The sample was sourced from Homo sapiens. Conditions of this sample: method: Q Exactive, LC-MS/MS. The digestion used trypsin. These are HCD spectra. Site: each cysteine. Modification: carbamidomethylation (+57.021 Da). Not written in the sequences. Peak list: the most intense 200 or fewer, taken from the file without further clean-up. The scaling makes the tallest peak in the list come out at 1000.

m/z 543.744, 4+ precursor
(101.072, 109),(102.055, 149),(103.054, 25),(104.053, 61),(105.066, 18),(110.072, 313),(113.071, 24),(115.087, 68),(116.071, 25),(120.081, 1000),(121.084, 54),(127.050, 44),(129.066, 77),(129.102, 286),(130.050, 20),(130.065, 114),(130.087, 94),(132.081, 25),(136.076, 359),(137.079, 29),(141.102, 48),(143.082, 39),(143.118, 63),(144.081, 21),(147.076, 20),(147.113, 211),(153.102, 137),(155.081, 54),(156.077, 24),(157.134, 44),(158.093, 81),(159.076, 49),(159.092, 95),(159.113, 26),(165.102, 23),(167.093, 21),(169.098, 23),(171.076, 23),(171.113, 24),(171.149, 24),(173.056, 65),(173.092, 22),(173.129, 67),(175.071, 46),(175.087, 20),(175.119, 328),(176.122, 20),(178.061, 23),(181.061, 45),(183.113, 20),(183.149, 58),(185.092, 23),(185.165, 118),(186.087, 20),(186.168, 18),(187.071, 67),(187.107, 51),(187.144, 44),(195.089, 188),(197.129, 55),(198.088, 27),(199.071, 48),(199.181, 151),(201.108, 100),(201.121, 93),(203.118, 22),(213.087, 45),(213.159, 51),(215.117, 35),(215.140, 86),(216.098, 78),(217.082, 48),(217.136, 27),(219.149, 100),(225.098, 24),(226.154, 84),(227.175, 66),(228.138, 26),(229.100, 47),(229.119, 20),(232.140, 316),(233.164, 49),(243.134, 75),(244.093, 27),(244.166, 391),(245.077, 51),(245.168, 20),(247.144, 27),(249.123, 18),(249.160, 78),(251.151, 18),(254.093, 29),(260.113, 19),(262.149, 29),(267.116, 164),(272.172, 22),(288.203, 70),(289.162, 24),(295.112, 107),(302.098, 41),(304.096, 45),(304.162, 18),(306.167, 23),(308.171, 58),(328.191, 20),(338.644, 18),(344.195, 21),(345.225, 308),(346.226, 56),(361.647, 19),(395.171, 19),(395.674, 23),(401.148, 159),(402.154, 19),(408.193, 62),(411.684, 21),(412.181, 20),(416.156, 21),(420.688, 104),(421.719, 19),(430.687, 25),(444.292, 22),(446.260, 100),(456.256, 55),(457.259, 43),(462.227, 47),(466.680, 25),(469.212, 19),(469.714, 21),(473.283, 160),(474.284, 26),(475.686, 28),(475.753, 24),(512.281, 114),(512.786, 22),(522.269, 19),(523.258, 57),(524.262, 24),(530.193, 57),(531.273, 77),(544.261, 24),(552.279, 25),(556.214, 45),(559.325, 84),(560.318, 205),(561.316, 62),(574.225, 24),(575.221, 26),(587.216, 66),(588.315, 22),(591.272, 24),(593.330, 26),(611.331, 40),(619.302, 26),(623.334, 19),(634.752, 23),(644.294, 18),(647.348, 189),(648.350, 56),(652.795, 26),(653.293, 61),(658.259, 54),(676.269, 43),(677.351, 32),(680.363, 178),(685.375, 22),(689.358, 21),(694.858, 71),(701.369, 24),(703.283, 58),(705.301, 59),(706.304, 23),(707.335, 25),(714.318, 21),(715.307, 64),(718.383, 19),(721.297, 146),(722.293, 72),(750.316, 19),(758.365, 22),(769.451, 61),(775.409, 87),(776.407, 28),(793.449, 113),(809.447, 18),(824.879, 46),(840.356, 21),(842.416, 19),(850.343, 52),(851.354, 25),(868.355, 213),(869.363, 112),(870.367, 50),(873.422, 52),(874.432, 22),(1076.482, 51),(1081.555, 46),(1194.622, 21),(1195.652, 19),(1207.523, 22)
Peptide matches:
- YDHGTFFPMGDEGASSQIGR (high)
Elemental formula: C94H134N26O32S; Theoretical neutral mass: 2170.9378 Da; Backbone bonds with an ion: 14 of 19; Protein: Protein deacetylase HDAC6 (HDAC6, Q9UBN7); Observed mass: 2170.947 Da; Residues the ladder does not order: Y1-H3, G4-T5, M9-D11
Explained peaks:
120.081,Imm-F
136.076,Imm-Y
175.119,y1
232.140,y2
110.072,Imm-H
345.225,y3
868.355,b7
560.318,y5
647.348,y6
473.283,y4
401.148,PMGD internal
102.055,Imm-E
721.297,b6
869.363,b7 M+1
101.072,Imm-Q
775.409,y8
158.093,y1-NH3
216.098,GAS internal
722.293,b6 M+1
587.216,PMGDEG internal
561.316,y5 M+1
104.053,Imm-M
703.283,b6-H2O
530.193,PMGDE internal
346.226,y3 M+1
648.350,y6 M+1
456.256,y4-NH3
121.084,Imm-F M+1
850.343,b16^2+
870.367,b7 M+2
556.214,b5-H2O
304.096,MGD internal
302.098,GDE internal
215.117,y2-NH3
137.079,Imm-Y M+1
776.407,y8 M+1
198.088,GAS-H2O internal
474.284,y4 M+1
652.795,y13^2+
701.369,y7-NH3
574.225,b5
634.752,b11^2+
1207.523,y12
416.156,b3
176.122,y1 M+1
402.154,PMGD internal M+1
718.383,y7
644.294,y13-NH3^2+